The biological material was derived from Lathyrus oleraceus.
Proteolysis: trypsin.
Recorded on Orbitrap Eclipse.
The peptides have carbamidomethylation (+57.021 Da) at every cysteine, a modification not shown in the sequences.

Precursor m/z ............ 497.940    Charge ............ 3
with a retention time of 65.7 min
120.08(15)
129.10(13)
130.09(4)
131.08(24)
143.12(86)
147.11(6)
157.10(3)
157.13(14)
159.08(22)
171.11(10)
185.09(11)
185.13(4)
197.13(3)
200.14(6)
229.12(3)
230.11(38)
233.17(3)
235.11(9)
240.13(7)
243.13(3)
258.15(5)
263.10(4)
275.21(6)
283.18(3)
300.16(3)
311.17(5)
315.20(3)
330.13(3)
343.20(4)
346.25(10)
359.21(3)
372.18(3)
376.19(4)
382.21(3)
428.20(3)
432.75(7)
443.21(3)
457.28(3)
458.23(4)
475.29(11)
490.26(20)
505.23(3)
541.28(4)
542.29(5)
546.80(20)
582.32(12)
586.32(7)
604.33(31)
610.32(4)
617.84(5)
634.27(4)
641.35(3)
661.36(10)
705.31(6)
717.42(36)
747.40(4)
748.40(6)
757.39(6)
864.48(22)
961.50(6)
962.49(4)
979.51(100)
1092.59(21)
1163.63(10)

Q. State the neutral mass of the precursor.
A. By the relation M = (m/z − 1.00728) × 3, M is 1490.798 Da.

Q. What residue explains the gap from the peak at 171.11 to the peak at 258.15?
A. Taking the difference yields 87.04, in agreement with serine (S), residue mass 87.03.

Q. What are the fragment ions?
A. {"147.11": "y1", "275.21": "y2", "346.25": "y3", "475.29": "y4", "604.33": "y5", "717.42": "y6", "359.21": "y6++", "864.48": "y7", "432.75": "y7++", "979.51": "y8", "490.26": "y8++", "1092.59": "y9", "546.80": "y9++", "1163.63": "y10", "582.32": "y10++", "617.84": "y11++", "661.36": "y12++", "171.11": "b2", "258.15": "b3", "129.10": "y1-H2O", "130.09": "y1-NH3", "457.28": "y4-H2O", "586.32": "y5-H2O", "961.50": "y8-H2O", "962.49": "y8-NH3", "240.13": "b3-H2O", "311.17": "b4-H2O", "382.21": "b5-H2O", "610.32": "b7-H2O", "757.39": "b8-H2O", "143.12": "a2", "131.08": "internal SA-CO", "157.13": "internal AL-CO", "159.08": "internal SA", "185.13": "internal AL", "200.14": "internal AK", "229.12": "internal LN(deam)", "230.11": "internal SAA", "235.11": "internal N(deam)F-CO", "243.13": "internal IE", "263.10": "internal N(deam)F", "300.16": "internal ALN(deam)", "330.13": "internal EEA", "343.20": "internal LSAA", "372.18": "internal IEE", "376.19": "internal LN(deam)F", "443.21": "internal IEEA", "458.23": "internal EEAK", "505.23": "internal N(deam)FIE", "120.08": "immonium F"}

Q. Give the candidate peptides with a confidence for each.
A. {"GLSAALN(deam)FIEEAKK": "very high, 99%"}

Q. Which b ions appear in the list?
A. b2 and b3.